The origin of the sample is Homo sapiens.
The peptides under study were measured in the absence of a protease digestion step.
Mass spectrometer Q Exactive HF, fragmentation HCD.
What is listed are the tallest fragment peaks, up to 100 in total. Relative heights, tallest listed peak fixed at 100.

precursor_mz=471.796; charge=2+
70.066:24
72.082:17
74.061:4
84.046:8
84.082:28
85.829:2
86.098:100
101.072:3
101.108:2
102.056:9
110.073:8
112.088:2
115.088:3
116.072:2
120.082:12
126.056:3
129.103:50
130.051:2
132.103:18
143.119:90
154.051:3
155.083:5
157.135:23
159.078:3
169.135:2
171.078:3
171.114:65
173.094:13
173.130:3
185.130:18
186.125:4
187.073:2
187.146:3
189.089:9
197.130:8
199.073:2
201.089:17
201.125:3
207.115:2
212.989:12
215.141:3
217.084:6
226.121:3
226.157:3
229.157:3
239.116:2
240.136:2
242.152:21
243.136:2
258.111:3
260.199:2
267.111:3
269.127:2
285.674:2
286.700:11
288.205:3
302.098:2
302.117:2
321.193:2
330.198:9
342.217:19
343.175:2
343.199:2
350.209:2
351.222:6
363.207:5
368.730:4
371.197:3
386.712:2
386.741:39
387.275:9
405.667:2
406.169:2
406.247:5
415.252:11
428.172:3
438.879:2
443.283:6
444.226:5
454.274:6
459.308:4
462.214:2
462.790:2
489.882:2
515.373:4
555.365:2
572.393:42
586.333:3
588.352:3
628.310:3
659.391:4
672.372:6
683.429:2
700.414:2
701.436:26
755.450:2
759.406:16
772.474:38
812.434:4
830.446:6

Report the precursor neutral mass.
The calculation (m/z − 1.00728) × 2 returns 941.577 Da.

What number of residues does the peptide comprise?
The peptide is 9 residues long.

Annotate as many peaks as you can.
132.103	y1
288.205	y2
387.275	y3
515.373	y4
572.393	y5
286.700	y5 2+
701.436	y6
351.222	y6 2+
772.474	y7
386.741	y7 2+
443.283	y8 2+
171.114	b2
242.152	b3
371.197	b4
406.247	b8 2+
555.365	y5-NH3
683.429	y6-H2O
342.217	y6-H2O 2+
755.450	y7-NH3
143.119	a2
343.199	a4
462.790	p-H2O 2+
157.135	internal LA-CO
159.078	internal EG-CO
173.094	internal AE-CO
185.130	internal LA
186.125	internal GK
187.073	internal EG
201.089	internal AE
258.111	internal AEG
72.082	imm V
84.046	imm E-H2O
84.082	imm K-NH3
86.098	imm L/I
101.108	imm K
102.056	imm E
112.088	imm R-NH3

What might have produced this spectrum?
GLAEGKVRL (99%)

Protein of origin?
Intraflagellar transport protein 172 homolog (IFT172, Q9UG01), residues 129 to 137.

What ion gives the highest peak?
The ion imm L/I gives the peak at m/z 86.098; it corresponds to the immonium ion of leucine or isoleucine.